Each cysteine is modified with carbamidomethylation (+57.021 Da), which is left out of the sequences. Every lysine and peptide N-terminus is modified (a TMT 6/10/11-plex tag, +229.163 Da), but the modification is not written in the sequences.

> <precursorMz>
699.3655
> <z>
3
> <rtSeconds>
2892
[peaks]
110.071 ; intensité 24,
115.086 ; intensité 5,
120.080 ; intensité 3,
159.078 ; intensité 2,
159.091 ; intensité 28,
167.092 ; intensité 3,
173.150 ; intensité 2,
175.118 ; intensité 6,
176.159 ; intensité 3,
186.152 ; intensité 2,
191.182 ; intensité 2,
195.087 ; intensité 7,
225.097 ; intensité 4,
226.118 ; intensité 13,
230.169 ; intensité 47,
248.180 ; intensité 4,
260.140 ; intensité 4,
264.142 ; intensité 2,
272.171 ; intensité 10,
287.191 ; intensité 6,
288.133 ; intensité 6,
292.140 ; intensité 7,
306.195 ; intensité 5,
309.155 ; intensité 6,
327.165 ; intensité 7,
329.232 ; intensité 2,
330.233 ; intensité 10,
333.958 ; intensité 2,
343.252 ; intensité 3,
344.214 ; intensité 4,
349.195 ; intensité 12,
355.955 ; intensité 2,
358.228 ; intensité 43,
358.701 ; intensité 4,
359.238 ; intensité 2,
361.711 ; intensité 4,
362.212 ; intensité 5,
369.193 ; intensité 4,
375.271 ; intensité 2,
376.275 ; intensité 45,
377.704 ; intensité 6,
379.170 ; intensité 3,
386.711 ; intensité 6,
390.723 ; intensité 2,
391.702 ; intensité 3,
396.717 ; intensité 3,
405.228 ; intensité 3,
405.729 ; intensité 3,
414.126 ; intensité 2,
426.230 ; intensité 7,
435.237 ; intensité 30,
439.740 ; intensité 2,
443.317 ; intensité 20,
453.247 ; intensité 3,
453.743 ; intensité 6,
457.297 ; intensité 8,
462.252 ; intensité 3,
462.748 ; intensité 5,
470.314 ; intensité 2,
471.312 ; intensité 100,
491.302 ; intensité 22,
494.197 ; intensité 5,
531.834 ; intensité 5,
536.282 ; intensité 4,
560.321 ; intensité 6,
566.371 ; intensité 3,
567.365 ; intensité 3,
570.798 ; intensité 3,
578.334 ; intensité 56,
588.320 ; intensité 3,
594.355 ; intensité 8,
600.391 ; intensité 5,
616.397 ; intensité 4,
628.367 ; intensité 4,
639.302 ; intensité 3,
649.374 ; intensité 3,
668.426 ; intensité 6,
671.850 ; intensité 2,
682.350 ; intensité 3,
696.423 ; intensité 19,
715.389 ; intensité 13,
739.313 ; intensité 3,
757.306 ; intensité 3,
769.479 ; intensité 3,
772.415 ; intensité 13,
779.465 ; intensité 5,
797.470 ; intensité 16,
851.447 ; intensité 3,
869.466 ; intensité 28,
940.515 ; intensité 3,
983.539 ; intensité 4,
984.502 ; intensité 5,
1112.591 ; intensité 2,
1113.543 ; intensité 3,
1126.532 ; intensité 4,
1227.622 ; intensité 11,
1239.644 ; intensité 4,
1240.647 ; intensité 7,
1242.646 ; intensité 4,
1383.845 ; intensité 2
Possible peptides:
- GAIPQTWEDPGHSDK [0.99]
Error: +0.3 ppm
Backbone bonds with an ion: 13 of 14
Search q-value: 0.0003
Protein match: Inorganic pyrophosphatase (Ppa1, Q9D819)
Location: 95-109
Protein's organism: Mus musculus
Observed mass: 2095.075 Da
Stretches of unproven order: P4-Q5
Fragment matches:
imm. H: 110.071
imm. W: 159.091
int(GH-CO): 167.092
int(GH): 195.087
int(HS): 225.097
int(PQ): 226.118
intact tag: 230.169
int(TW-CO): 260.140
b1+: 287.191
int(TW): 288.133
int(PGH): 292.140
int(PQT-H2O): 309.155
int(PQT): 327.165
a2+: 330.233
y4-H2O++: 349.195
b2+: 358.228
y1+: 376.275
y5-H2O++: 377.704
int(PGHS): 379.170
y5++: 386.711
y6-H2O++: 426.230
y6++: 435.237
a3+: 443.317
b3+: 471.312
y2+: 491.302
int(PGHSD): 494.197
y3-H2O+: 560.321
y3+: 578.334
a5+: 668.426
b5+: 696.423
y4+: 715.389
a6+: 769.479
y5+: 772.415
b6-H2O+: 779.465
b6+: 797.470
y6+: 869.466
y7+: 984.502
b8+: 1112.591
y8+: 1113.543
b9+: 1227.622

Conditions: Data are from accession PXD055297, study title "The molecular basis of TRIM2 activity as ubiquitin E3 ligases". Organisms in this study: Homo sapiens and Mus musculus. Sample details: method: TMT isobaric labelling, high pH reversed-phase fractionation, nanoLC-MS/MS DDA; fraction: fraction 10. Protein cleavage by trypsin. Fragmented using HCD.